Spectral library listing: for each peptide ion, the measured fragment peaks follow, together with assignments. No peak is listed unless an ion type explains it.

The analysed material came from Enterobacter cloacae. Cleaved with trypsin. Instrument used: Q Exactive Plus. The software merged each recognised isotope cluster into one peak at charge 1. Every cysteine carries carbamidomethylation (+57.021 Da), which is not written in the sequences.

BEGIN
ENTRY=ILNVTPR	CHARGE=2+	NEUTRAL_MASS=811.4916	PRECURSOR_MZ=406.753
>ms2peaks
peak_mz = 86.097 rel = 100 ion = imm. L/I
peak_mz = 586.332 rel = 63 ion = y5
peak_mz = 199.181 rel = 36 ion = a2
peak_mz = 699.416 rel = 16 ion = y6
peak_mz = 472.289 rel = 10 ion = y4
peak_mz = 227.176 rel = 9 ion = b2
peak_mz = 70.066 rel = 9 ion = imm. P
peak_mz = 373.220 rel = 8 ion = y3
peak_mz = 72.082 rel = 7 ion = imm. V
peak_mz = 255.146 rel = 6 ion = y2-NH3
peak_mz = 175.119 rel = 5 ion = y1
peak_mz = 569.306 rel = 5 ion = y5-NH3
peak_mz = 272.173 rel = 5 ion = y2
peak_mz = 341.218 rel = 3 ion = b3
peak_mz = 87.056 rel = 2 ion = imm. N
peak_mz = 228.135 rel = 2 ion = y4-NH3^2+
peak_mz = 682.392 rel = 2 ion = y6-NH3
peak_mz = 356.193 rel = 2 ion = y3-NH3
peak_mz = 186.124 rel = 2 ion = internal NV-CO
peak_mz = 74.061 rel = 1 ion = imm. T
peak_mz = 214.119 rel = 1 ion = internal NV
END
P(correct): 0.99

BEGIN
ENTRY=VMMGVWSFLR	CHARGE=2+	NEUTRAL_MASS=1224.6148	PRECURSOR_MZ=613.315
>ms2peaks
peak_mz = 995.515 rel = 100 ion = y8
peak_mz = 864.475 rel = 66 ion = y7
peak_mz = 203.122 rel = 62 ion = a2
peak_mz = 708.385 rel = 57 ion = y5
peak_mz = 231.117 rel = 31 ion = b2
peak_mz = 86.097 rel = 29 ion = imm. L/I
peak_mz = 522.306 rel = 18 ion = y4
peak_mz = 104.053 rel = 16 ion = imm. M
peak_mz = 175.119 rel = 14 ion = y1
peak_mz = 1126.553 rel = 13 ion = y9
peak_mz = 159.092 rel = 13 ion = imm. W
peak_mz = 807.455 rel = 11 ion = y6
peak_mz = 120.081 rel = 10 ion = imm. F
peak_mz = 288.138 rel = 8 ion = internal MGV
peak_mz = 189.070 rel = 7 ion = internal MG
peak_mz = 419.179 rel = 5 ion = b4
peak_mz = 320.111 rel = 4 ion = internal MMG
peak_mz = 418.243 rel = 4 ion = y3-NH3
peak_mz = 391.185 rel = 4 ion = a4
peak_mz = 691.361 rel = 3 ion = y5-NH3
peak_mz = 263.087 rel = 3 ion = internal MM
peak_mz = 435.274 rel = 3 ion = y3
peak_mz = 235.092 rel = 3 ion = internal MM-CO
peak_mz = 288.203 rel = 3 ion = y2
peak_mz = 271.177 rel = 2 ion = y2-NH3
END
P(correct): 0.99